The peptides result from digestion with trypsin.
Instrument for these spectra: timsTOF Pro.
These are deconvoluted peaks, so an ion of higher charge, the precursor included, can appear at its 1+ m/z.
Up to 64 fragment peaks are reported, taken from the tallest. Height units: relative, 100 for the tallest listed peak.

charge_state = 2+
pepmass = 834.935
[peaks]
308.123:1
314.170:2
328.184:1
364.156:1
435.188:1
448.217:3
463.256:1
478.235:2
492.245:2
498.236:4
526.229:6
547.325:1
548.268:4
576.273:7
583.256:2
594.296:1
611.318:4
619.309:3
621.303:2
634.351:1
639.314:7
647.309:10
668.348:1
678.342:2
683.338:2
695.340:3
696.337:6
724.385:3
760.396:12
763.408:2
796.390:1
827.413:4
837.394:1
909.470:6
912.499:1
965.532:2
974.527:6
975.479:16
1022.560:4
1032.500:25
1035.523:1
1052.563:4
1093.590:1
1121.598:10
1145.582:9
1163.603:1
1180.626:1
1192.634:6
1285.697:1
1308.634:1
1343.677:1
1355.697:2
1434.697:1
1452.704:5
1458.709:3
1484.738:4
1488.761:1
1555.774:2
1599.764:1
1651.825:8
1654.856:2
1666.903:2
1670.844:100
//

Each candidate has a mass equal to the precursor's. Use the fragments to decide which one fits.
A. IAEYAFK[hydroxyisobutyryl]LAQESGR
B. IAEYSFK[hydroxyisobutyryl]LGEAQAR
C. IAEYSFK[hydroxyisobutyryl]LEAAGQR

Answer: A

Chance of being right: 90%
Identified fragments:
448.217	y4
576.273	y5
647.309	y6
760.396	y7
974.527	y8
1121.598	y9
1192.634	y10
1355.697	y11
678.342	y11²⁺
1484.738	y12
1555.774	y13
314.170	b3
548.268	b5
695.340	b6
909.470	b7
1022.560	b8
1093.590	b9
435.188	internal-AEYA